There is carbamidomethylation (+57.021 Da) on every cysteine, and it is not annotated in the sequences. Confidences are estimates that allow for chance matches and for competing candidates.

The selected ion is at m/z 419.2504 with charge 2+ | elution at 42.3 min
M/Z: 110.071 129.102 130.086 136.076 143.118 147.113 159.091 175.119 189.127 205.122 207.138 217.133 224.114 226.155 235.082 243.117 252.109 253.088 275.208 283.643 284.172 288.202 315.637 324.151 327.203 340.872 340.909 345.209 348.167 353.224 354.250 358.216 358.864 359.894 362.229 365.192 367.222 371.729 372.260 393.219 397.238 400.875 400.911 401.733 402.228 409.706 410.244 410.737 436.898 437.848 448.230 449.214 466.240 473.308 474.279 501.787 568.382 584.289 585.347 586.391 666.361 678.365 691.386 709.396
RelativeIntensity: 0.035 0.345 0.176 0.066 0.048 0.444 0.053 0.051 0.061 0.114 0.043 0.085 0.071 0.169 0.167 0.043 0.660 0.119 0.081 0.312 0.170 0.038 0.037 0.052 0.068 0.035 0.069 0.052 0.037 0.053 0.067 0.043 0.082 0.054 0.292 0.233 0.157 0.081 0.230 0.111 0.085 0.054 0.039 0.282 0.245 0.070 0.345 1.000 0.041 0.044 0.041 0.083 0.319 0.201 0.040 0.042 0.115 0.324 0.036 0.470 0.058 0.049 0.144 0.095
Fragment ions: 147.113 = y1; 275.208 = y2; 372.260 = y3; 473.308 = y4; 586.391 = y5; 362.229 = y6^2+; 252.109 = b2; 365.192 = b3; 466.240 = b4; 691.386 = b6; 129.102 = y1-18; 130.086 = y1-17; 354.250 = y3-18; 568.382 = y5-18; 353.224 = y6-18^2+; 235.082 = b2-17; 348.167 = b3-17; 448.230 = b4-18; 449.214 = b4-17; 224.114 = a2; 410.244 = parent-18^2+; 410.737 = parent-17^2+; 226.155 = internal PK; 327.203 = internal TPK; 110.071 = immonium H
Putative IDs: {"NHLTPKK": "very strong"}
Mods: none | Precursor error: -0.7 ppm | Explained intensity: 63% | Backbone bonds with an ion: 6 of 6 | Order not fixed by the main ion series: none

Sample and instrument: Sample details: run type: standard. Spectra were acquired by HCD fragmentation. Origin: chemical peptide synthesis.